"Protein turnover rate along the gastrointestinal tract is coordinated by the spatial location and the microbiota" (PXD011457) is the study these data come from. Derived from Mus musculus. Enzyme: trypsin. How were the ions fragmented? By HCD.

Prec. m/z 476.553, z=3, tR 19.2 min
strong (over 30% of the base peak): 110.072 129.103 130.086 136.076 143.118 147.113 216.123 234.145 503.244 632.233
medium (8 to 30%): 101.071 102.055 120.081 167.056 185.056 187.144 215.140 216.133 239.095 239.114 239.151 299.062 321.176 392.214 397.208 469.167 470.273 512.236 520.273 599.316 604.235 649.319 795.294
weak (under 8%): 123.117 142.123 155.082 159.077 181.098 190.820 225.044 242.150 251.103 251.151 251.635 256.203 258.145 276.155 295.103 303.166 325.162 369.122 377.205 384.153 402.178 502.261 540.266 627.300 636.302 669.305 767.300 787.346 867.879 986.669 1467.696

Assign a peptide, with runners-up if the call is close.
DDTHYYIQASSK (near certain, 99%)

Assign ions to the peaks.
147.113 y1, 234.145 y2, 321.176 y3, 392.214 y4, 520.273 y5, 469.167 b4, 632.233 b5, 795.294 b6, 129.103 y1-H2O, 130.086 y1-NH3, 216.133 y2-H2O, 303.166 y3-H2O, 502.261 y5-H2O, 503.244 y5-NH3, 251.635 y5-H2O^2, 540.266 y9-NH3^2, 604.235 a5, 767.300 a6, 159.077 internal AS, 239.114 internal TH, 242.150 internal IQ, 402.178 internal THY, 101.071 Imm-Q, 110.072 Imm-H, 136.076 Imm-Y

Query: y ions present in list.
y1, y2, y3, y4 and y5.

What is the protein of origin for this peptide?
Pleckstrin-2 (Plek2, Q9WV52), residues 328 to 339.